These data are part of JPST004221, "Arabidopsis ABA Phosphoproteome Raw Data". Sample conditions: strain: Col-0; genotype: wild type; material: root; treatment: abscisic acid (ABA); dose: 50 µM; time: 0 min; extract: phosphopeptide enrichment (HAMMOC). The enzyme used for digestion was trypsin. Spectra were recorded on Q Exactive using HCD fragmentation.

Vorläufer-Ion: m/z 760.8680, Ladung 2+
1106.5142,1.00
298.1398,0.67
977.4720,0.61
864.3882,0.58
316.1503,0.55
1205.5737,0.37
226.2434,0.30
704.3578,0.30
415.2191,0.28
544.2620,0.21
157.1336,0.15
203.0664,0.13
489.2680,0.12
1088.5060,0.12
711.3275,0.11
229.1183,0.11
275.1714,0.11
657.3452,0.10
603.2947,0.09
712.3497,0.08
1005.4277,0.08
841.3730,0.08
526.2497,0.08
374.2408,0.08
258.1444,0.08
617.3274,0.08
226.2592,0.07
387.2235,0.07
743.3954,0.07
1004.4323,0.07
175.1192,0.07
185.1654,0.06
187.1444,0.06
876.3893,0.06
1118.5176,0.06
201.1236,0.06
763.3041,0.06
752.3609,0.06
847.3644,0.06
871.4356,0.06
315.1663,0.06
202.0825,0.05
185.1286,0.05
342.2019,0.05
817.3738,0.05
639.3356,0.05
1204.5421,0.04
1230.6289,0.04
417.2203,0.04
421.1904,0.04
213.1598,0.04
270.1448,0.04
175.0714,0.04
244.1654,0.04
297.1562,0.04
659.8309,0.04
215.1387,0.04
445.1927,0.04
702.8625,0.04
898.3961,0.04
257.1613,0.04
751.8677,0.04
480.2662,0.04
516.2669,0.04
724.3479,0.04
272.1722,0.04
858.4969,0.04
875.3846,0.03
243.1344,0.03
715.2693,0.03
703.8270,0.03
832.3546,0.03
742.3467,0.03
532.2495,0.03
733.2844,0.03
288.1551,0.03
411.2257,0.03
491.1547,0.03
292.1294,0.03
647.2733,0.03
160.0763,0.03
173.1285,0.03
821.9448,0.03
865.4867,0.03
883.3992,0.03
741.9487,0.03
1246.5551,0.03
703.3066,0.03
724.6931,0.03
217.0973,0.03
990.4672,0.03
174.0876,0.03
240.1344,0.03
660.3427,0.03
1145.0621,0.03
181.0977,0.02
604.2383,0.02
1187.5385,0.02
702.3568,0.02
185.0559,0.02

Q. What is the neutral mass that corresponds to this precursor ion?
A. Neutral mass: 1519.721 Da; formula: (m/z − 1.00728) × 2.

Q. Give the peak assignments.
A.
- 275.1714: y2 +QK
- 374.2408: y3 +V
- 489.2680: y4 +D
- 617.3274: y5 +Q
- 704.3578: y6 +S
- 864.3882: y7 +C[+57.0215]
- 977.4720: y8 +L
- 1106.5142: y9 +E
- 1205.5737: y10 +V
- 603.2947: y10^2
- 659.8309: y11^2 +L
- 203.0664: b2 +DS
- 316.1503: b3 +L
- 415.2191: b4 +V
- 544.2620: b5 +E
- 657.3452: b6 +L
- 817.3738: b7 +C[+57.0215]
- 1246.5551: b11
- 257.1613: y2-H2O
- 258.1444: y2-NH3
- 847.3644: y7-NH3
- 1088.5060: y9-H2O
- 185.0559: b2-H2O
- 298.1398: b3-H2O
- 526.2497: b5-H2O
- 639.3356: b6-H2O
- 175.0714: a2
- 288.1551: a3
- 387.2235: a4
- 516.2669: a5
- 751.8677: p-H2O^2
- 173.1285: internal SL-CO
- 185.1654: internal LV-CO
- 201.1236: internal SL
- 213.1598: internal LV
- 215.1387: internal EL-CO
- 229.1183: internal VE
- 243.1344: internal EL
- 342.2019: internal LVE
- 491.1547: internal C[+57.0215]SQD

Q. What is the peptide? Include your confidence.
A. DSLVELC[+57.0215]SQDVQK - 99%